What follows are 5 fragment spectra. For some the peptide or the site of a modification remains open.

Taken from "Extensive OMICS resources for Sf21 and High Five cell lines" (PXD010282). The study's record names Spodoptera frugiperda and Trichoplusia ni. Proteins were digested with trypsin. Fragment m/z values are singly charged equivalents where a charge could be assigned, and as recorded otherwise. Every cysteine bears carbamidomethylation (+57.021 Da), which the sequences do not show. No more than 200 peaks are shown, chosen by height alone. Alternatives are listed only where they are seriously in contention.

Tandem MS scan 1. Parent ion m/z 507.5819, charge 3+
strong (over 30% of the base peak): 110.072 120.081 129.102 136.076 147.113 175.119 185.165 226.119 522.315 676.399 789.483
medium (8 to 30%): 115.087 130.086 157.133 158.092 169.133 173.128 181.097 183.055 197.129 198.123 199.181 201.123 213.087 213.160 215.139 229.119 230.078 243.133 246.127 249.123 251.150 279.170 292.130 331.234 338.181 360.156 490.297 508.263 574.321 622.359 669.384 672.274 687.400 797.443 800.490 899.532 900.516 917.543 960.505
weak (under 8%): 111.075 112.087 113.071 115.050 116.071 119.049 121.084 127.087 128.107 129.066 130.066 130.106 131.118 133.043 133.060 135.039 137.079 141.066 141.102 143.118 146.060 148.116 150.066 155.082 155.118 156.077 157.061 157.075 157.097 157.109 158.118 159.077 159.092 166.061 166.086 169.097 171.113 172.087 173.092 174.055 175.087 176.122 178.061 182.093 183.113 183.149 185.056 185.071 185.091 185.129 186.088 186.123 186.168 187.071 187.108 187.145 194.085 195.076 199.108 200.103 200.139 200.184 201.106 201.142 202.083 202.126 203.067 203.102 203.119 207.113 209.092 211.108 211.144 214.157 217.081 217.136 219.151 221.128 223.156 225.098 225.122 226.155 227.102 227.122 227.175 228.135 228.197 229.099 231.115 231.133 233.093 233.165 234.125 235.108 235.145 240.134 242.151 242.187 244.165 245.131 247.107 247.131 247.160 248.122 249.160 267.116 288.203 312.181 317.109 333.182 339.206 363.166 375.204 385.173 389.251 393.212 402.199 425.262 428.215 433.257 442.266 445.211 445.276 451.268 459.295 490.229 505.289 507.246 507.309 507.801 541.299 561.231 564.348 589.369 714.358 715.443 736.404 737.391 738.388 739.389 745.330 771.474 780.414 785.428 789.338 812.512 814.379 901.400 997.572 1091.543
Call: unidentified

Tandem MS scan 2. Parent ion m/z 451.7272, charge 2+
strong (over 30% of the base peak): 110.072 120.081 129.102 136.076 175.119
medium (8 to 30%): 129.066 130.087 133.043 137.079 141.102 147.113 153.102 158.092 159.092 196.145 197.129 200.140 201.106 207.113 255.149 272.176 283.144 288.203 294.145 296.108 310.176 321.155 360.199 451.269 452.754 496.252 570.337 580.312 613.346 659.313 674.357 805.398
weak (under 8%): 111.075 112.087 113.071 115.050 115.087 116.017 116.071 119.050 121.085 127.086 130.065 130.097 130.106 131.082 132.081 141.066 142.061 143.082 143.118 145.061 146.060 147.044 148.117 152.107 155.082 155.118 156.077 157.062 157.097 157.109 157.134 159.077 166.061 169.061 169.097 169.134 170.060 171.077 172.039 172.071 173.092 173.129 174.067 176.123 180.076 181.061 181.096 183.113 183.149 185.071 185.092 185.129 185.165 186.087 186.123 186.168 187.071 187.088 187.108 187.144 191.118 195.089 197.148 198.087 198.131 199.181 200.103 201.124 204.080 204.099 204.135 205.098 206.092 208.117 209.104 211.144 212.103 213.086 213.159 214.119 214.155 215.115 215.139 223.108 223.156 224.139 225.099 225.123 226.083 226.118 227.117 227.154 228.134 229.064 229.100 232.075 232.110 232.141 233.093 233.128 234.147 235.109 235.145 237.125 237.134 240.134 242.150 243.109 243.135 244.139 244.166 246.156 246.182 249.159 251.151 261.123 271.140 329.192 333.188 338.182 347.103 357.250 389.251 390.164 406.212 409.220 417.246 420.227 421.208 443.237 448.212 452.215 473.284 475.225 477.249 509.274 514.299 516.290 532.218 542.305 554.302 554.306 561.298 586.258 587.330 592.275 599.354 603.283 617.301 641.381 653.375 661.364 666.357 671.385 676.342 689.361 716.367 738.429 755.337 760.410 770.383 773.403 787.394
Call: WLQDGAGR
Probability correct: 90%
Next best: none close
Peak labels:
- 175.119: y(1)
- 360.199: y(4)
- 158.092: y(1)-NH3
- 159.092: immonium W
- 272.176: a(2)
- 603.283: y(6)
- 475.225: y(5)
- 716.367: y(7)
- 112.087: immonium R-NH3
- 586.258: y(6)-NH3
- 176.123: y(1) 13C
- 232.141: y(2)
- 157.109: y(1)-H2O
- 215.115: y(2)-NH3

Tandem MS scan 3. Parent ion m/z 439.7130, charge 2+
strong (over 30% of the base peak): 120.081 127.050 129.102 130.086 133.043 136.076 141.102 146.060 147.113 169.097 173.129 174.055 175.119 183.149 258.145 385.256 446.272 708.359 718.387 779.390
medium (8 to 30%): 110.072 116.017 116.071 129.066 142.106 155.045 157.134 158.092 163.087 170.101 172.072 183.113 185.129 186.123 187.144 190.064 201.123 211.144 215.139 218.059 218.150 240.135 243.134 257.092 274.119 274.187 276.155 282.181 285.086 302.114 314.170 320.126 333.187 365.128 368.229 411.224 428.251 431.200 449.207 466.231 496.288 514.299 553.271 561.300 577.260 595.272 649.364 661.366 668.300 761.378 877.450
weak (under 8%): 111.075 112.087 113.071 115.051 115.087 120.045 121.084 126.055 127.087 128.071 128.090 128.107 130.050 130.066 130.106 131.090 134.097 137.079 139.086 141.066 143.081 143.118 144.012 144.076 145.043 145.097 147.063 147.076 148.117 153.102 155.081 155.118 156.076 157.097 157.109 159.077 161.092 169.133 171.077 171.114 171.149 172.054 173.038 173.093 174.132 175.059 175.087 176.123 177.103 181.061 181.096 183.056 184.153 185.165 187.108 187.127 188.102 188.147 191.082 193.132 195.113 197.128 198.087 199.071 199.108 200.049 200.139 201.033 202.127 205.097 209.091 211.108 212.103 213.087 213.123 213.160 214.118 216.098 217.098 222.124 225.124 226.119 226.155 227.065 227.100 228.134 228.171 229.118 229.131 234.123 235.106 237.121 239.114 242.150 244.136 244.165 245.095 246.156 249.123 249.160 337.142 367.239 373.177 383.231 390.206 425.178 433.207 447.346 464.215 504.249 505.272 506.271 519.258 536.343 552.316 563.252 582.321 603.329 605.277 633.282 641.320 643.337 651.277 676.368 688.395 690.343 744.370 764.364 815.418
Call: CGFEPIR
Probability correct: 85%
Next best: none close
Peak labels:
- 120.081: immonium F
- 175.119: y(1)
- 385.256: y(3)
- 718.387: y(6)
- 133.043: a(1)
- 661.366: y(5)
- 218.059: b(2)
- 514.299: y(4)
- 368.229: y(3)-NH3
- 365.128: b(3)
- 158.092: y(1)-NH3
- 190.064: a(2)
- 496.288: y(4)-H2O
- 431.200: parent-NH3++
- 121.084: immonium F 13C
- 112.087: immonium R-NH3
- 200.049: b(2)-H2O
- 176.123: y(1) 13C
- 157.109: y(1)-H2O

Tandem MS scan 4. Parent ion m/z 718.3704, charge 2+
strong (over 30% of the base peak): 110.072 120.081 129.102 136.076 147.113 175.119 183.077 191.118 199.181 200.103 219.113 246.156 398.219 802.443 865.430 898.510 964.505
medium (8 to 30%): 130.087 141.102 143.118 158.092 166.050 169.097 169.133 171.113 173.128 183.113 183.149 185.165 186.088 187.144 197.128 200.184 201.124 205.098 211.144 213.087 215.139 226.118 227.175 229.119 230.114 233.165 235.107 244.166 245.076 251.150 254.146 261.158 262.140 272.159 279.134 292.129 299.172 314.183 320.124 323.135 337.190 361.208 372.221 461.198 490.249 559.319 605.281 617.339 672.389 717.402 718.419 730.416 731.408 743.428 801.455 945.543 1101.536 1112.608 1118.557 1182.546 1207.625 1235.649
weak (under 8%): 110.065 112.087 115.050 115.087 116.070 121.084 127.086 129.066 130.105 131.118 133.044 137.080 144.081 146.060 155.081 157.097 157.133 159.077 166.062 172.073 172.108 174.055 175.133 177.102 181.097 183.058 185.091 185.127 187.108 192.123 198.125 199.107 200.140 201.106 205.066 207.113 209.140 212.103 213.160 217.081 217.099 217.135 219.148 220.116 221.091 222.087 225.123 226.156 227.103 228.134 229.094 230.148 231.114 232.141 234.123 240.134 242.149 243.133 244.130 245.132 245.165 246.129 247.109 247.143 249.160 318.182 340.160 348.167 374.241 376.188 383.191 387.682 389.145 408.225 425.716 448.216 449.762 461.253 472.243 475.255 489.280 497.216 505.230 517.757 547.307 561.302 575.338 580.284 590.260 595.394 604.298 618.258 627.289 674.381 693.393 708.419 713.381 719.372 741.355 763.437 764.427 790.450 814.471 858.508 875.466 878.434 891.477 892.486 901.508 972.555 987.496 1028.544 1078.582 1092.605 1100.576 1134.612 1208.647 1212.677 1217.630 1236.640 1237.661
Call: no confident match

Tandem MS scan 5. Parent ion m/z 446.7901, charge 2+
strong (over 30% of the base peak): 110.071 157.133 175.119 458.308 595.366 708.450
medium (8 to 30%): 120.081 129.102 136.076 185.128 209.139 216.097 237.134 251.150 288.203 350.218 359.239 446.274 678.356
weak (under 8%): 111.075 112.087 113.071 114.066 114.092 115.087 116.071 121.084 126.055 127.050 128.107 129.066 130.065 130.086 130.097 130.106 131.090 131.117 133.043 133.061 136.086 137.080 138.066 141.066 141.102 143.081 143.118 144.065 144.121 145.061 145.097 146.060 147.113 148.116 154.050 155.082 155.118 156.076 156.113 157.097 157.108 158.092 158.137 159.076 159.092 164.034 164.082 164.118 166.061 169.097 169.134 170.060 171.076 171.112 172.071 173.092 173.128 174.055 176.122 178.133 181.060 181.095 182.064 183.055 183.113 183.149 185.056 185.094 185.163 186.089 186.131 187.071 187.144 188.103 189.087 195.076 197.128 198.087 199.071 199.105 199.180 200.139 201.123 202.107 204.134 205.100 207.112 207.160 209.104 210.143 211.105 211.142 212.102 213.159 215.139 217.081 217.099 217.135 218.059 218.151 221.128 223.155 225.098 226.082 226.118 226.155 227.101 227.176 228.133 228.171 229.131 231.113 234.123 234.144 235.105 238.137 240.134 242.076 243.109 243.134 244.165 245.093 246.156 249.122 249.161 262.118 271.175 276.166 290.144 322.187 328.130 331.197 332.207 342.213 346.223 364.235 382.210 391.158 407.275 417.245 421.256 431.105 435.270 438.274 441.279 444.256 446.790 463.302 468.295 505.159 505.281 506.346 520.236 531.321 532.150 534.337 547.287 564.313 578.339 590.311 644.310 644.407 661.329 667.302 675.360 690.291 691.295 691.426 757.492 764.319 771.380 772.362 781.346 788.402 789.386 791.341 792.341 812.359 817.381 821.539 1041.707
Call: AIIHVLAR
Probability correct: 98%
Next best: none close
Peak labels:
- 595.366: y(5)
- 157.133: a(2)
- 458.308: y(4)
- 708.450: y(6)
- 110.071: immonium H
- 175.119: y(1)
- 185.128: b(2)
- 359.239: y(3)
- 251.150: internal IH
- 237.134: internal HV
- 209.139: internal HV-CO
- 350.218: internal IHV
- 158.092: y(1)-NH3
- 223.155: internal IH-CO
- 246.156: y(2)
- 229.131: y(2)-NH3
- 534.337: b(5)
- 158.137: a(2) 13C
- 578.339: y(5)-NH3
- 435.270: b(4)
- 199.180: internal II-CO
- 342.213: y(3)-NH3
- 112.087: immonium R-NH3
- 421.256: internal HVLA
- 185.163: internal VL-CO
- 407.275: a(4)
- 441.279: y(4)-NH3
- 821.539: y(7)
- 176.122: y(1) 13C
- 213.159: internal VL
- 111.075: immonium H 13C
- 186.131: b(2) 13C
- 446.790: parent++
- 157.108: y(1)-H2O
- 438.274: parent-NH3++
- 463.302: internal IIHV
- 364.235: internal IIH
- 238.137: internal HV 13C
- 210.143: internal HV-CO 13C
- 227.176: internal II
- 691.426: y(6)-NH3
- 506.346: a(5)